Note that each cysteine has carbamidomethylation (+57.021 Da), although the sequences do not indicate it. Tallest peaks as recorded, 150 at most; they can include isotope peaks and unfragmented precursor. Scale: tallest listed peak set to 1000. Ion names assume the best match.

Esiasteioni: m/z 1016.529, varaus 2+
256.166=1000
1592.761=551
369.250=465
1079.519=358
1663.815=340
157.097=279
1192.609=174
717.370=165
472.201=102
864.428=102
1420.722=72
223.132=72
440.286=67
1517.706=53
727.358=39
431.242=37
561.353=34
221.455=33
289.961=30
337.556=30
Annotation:
  157.10 b1
  256.17 b2
  369.25 b3
  431.24 y3
  440.29 b4
  717.37 y7
  727.36 b7
  864.43 y8
  1079.52 y10
  1192.61 y11
  1420.72 y13
  1592.76 y15
  1663.82 y16
Rank 1: [Carbamyl]-LVLAGDDLLSQFGGTAFHK - 0.90
PTMs: carbamylation on the N-terminus
Chemical formula: C92H142N24O28
Calculated monoisotopic mass: 2031.0425 Da
Matched intensity: 91%
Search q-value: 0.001
Protein: Putative myo-inositol-1-phosphate synthase (NVIE_008100, A0A060HP99)
Order not shown by the fragments: G5-D6, S10-Q11, G13-A16, F17-K19

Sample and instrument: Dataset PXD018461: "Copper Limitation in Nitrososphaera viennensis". The sample is from Nitrososphaera viennensis EN76. The protein sample was treated with trypsin for digestion. Acquisition instrument: Q Exactive Plus. Note that fragments of known charge are reported as if singly charged.